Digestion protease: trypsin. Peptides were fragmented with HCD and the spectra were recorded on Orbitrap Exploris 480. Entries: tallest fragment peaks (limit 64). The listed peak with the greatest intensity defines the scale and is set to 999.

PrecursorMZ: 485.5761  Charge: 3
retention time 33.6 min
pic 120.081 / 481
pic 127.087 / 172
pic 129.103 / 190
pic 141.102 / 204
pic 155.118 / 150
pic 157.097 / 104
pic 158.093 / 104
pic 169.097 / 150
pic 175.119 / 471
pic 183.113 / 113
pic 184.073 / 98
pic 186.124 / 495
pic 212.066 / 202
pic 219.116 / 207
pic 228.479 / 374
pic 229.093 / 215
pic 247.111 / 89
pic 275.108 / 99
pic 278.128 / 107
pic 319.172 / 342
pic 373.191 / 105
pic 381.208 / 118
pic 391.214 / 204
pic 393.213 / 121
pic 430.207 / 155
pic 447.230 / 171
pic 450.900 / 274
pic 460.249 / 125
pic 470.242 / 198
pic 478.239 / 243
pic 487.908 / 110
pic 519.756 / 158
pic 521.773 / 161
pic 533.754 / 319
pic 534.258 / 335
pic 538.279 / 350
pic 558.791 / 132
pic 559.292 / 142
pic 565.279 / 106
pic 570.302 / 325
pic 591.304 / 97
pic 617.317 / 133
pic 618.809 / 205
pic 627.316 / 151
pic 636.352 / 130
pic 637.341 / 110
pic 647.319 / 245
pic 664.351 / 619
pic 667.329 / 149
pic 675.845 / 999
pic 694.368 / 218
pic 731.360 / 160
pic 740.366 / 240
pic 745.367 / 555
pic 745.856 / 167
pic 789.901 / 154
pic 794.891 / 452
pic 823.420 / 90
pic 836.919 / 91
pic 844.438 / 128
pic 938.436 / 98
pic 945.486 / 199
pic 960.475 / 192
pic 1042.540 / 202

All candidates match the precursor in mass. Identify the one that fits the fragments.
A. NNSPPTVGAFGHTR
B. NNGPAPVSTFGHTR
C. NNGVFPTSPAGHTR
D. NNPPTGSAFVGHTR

It's A: NNSPPTVGAFGHTR. Ion matches (b and y): 11 for A, 4 for B, 3 for C and 3 for D.

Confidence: high
Peak assignments: {"imm(F)": 120.081, "y1-NH3": 158.093, "y1": 175.119, "b2-NH3": 212.066, "b2": 229.093, "y7²⁺": 373.191, "y4": 470.242, "y10²⁺": 521.773, "y11²⁺": 570.302, "y5": 617.317, "y7": 745.367, "y8": 844.438, "y9": 945.486, "y10": 1042.540}